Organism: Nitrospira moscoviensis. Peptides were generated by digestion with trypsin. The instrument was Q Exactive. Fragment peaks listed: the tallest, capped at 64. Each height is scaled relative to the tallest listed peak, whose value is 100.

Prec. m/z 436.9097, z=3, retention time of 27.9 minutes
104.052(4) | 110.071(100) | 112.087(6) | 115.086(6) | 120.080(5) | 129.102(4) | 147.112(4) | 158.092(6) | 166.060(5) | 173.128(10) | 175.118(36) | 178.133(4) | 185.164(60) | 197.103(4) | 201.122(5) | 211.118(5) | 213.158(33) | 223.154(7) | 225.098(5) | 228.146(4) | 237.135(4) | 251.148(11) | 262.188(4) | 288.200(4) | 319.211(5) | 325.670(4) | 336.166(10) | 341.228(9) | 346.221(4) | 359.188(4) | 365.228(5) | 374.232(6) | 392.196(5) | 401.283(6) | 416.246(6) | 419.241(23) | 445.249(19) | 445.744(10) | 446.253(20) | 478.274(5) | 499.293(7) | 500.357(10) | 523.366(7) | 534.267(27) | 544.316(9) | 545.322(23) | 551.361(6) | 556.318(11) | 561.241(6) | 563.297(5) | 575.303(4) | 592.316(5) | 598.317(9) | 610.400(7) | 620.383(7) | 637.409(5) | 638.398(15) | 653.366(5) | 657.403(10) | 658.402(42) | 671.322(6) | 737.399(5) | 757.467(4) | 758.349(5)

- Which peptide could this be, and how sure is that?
  #1 LARPLSHDLMR 0.99

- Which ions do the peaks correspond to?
  y1 at 175.118, y3 at 419.241, y4 at 534.267, y5 at 671.322, y5^2 at 336.166, y6 at 758.349, y10^2 at 598.317, b3 at 341.228, b5 at 551.361, b6 at 638.398, b8^2 at 445.744, y1-NH3 at 158.092, b6-H2O at 620.383, a5 at 523.366, a6 at 610.400, imm(M) at 104.052, imm(H) at 110.071, imm(R-NH3) at 112.087